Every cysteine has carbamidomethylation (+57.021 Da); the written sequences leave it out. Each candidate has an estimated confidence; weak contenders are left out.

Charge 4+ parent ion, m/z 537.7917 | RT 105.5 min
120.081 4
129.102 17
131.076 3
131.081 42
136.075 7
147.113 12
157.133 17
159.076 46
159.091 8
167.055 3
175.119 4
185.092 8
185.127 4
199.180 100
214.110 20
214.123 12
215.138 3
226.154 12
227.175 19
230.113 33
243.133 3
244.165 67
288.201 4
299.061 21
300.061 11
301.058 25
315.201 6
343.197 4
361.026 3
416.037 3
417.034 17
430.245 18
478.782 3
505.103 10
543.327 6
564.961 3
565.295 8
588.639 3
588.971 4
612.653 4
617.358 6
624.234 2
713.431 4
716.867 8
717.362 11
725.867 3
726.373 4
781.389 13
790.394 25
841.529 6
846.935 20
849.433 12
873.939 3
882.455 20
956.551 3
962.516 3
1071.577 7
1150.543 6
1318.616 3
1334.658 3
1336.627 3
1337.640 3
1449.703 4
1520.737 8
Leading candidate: LISAAIEQNHDDKGIIWPK, probability 99%
PTMs: none; Protein match: Proline--tRNA ligase (proS, B9LA07); Order not shown by the fragments: S3-A4, Q8-H10, G14-I15
Fragment ions: {"y1": 147.113, "y2": 244.165, "y3": 430.245, "y4": 543.327, "y6": 713.431, "y7": 841.529, "y8": 956.551, "y8^2+": 478.782, "y9": 1071.577, "y12^2+": 725.867, "y13^2+": 790.394, "y14^2+": 846.935, "y14^3+": 564.961, "y15^2+": 882.455, "y15^3+": 588.639, "b2": 227.175, "y1-H2O": 129.102, "y2-H2O": 226.154, "y12-H2O^2+": 716.867, "y12-NH3^2+": 717.362, "y13-H2O^2+": 781.389, "y15-NH3^2+": 873.939, "a2": 199.180, "int SA-CO": 131.081, "int AI-CO": 157.133, "int SA": 159.076, "int AI": 185.127, "int IE-CO": 215.138, "int SAA": 230.113, "int IE": 243.133, "int ISAA": 343.197, "immonium W": 159.091, "y15^3+ 13C": 588.971, "y12^2+ 13C": 726.373}

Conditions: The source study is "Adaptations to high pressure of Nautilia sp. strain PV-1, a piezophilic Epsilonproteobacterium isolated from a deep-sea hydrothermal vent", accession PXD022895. This one is from Nautilia sp. PV-1. Conditions of this sample: strain: PV-1; material: cells; genome: NZ_CP026530. Proteolysis was carried out with trypsin. Instrument of acquisition: Q Exactive HF.